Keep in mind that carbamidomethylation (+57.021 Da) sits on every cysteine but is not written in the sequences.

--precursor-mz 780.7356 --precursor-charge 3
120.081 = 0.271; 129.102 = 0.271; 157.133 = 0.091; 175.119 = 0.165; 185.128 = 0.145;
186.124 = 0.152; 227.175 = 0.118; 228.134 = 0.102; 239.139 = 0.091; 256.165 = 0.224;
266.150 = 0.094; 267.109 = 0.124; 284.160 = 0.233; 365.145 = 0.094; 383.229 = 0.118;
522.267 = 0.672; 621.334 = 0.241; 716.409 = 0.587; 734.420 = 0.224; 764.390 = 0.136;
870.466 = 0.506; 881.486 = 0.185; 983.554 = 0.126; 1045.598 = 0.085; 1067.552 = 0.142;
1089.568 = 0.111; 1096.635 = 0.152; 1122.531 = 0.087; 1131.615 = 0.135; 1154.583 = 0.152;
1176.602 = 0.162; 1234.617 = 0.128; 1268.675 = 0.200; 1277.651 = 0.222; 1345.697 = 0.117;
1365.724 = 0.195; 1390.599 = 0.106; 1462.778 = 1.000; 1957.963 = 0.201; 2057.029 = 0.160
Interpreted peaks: y4 at 522.27; y6-18 at 716.41; F immonium at 120.08; y5 at 621.33; b2 at 284.16; y6 at 734.42; a2 at 256.17; y18 at 1957.96; y7 at 881.49; y1 at 175.12; y19 at 2057.03; int. GK at 186.12; y10 at 1154.58; y9 at 1067.55; b3 at 383.23; b2-18 at 266.15
Top candidate: (ac)-QLVASGKPESFSGEFLVPSYR (possible, 40%)
Measured neutral mass: 2339.185 Da

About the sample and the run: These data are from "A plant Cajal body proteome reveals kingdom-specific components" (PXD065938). The analysed material came from Nicotiana benthamiana. Recorded for this sample: material: leaf nuclear fractions and isolated Cajal bodies; extract: fluorescence-activated sorted nuclei and particles, crosslink reversed; method: label-free, Orbitrap Exploris 480, top20 HCD; pooled peak list. Cleavage enzyme: trypsin. Processing: isotope clusters collapsed and converted to charge 1; other peaks left as measured.